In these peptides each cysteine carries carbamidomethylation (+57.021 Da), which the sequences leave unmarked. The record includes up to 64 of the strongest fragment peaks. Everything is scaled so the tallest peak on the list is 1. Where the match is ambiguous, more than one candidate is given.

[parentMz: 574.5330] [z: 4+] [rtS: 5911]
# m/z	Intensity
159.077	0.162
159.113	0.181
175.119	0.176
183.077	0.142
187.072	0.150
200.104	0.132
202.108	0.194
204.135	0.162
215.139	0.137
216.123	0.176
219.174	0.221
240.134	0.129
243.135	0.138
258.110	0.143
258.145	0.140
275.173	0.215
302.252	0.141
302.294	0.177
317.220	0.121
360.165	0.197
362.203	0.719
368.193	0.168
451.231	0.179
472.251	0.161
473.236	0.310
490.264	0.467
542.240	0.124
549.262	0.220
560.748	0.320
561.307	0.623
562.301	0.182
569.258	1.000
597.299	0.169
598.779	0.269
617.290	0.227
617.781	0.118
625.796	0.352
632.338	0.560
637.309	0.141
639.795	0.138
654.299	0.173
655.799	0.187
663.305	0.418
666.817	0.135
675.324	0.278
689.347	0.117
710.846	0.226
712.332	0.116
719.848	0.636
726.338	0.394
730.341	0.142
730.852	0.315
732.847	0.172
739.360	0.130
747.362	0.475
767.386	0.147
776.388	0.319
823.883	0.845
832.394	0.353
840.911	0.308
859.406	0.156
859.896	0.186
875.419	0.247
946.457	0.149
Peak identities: no ion series assigned
Assignment: unassigned

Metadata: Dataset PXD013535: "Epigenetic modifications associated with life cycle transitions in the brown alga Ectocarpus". The origin of the sample is Ectocarpus siliculosus. Sample details: strain: Ec32; material: histones from isolated nuclei; extract: acid-extracted histones, SDS-PAGE gel band, protease digest. The protein sample was treated with trypsin for digestion. Mass spectrometer: Q Exactive HF-X. Fragmentation method: HCD.